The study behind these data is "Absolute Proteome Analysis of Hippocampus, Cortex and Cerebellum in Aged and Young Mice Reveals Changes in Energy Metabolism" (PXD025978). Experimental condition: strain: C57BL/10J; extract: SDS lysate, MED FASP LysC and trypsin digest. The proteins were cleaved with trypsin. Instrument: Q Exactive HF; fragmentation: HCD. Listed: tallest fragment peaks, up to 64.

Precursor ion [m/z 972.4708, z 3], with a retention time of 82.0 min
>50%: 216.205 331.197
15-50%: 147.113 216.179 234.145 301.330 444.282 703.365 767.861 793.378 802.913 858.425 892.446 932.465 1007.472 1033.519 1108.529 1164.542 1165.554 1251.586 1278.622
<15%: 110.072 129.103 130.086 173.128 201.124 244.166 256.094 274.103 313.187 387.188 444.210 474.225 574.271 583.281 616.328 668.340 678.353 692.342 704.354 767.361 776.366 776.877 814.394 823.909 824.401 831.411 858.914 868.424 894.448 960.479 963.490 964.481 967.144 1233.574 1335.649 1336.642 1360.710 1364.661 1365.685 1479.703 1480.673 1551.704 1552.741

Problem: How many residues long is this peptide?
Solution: 28 amino acid residues.

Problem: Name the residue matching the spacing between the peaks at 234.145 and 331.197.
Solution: The residue matching the gap of 97.052 is proline (P), residue mass 97.053.

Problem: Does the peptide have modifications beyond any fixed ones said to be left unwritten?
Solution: No reportable modification.

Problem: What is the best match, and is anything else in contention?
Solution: SLGRYTDVDTGLGTDLSMTTQSGDLPSK
Estimated confidence: 0.99
Not ruled out: none close

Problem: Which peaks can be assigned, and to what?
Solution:
331.197: y3
1033.519: y10
1165.554: b11
1251.586: y12
932.465: y9
703.365: y7
444.282: y4
1007.472: b9
892.446: b8
147.113: y1
1278.622: b12
1164.542: y11
793.378: b7
1108.529: b10
767.861: b15-NH3++
234.145: y2
129.103: y1-H2O
616.328: y6
831.411: y8
767.361: b15-H2O++
824.401: b16-NH3++
583.281: b11++
574.271: b11-H2O++
274.103: int DTG
1479.703: y14
1336.642: b13 isotope
256.094: int DTG-H2O
668.340: b13++
387.188: int DTGL
130.086: y1-NH3
814.394: y8-NH3
201.124: b2
1233.574: y12-H2O
173.128: a2
1551.704: b15
1364.661: y13
1335.649: b13
678.353: b6
823.909: b16-H2O++
776.366: b15++
313.187: y3-H2O

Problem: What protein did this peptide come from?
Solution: Voltage-dependent P/Q-type calcium channel subunit alpha-1A (Cacna1a, P97445), residues 2118 to 2145.